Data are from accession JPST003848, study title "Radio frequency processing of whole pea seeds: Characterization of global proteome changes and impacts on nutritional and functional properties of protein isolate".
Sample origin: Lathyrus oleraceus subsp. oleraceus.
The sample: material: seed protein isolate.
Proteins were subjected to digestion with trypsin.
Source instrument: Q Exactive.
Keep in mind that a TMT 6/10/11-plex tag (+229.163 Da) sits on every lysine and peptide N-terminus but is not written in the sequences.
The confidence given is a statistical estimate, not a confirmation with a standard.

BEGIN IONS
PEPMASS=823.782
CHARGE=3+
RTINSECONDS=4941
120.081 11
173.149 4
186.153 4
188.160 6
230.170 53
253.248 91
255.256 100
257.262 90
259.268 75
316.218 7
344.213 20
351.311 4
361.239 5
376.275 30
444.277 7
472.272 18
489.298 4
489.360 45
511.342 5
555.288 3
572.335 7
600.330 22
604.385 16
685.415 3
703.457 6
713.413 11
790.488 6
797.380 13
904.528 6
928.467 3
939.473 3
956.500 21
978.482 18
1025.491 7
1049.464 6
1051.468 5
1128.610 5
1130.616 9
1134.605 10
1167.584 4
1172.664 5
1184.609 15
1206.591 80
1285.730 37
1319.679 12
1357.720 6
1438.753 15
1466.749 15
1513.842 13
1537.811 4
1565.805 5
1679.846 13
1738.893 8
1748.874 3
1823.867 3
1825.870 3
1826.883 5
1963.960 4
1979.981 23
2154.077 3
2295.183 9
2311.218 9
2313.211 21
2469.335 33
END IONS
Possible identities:
- NQQLQDLDLFVNSVDLK + a sodium ion in place of a proton (+21.982 Da) (site open) (45%)
- NQQLQDLDIFVNSVDIK + a sodium ion in place of a proton (+21.982 Da) (site open) (45%)
Mass alone cannot separate the I and L versions.
Observed mass: 2468.324 Da
Annotated peaks, assuming the first: [(120.081, "Imm-F"), (230.170, "tag ion"), (316.218, "a1"), (344.213, "b1"), (376.275, "y1"), (444.277, "a2"), (472.272, "b2"), (489.360, "y2"), (572.335, "a3"), (600.330, "b3"), (604.385, "y3"), (685.415, "a4"), (703.457, "y4"), (713.413, "b4"), (790.488, "y5"), (904.528, "y6"), (939.473, "b6-NH3"), (956.500, "b6"), (1206.591, "b8"), (1319.679, "b9"), (1438.753, "a10"), (1466.749, "b10"), (1513.842, "y11"), (1537.811, "a11"), (1565.805, "b11"), (1679.846, "b12"), (1748.874, "b13-H2O"), (1963.960, "b15-NH3"), (2469.335, "p")]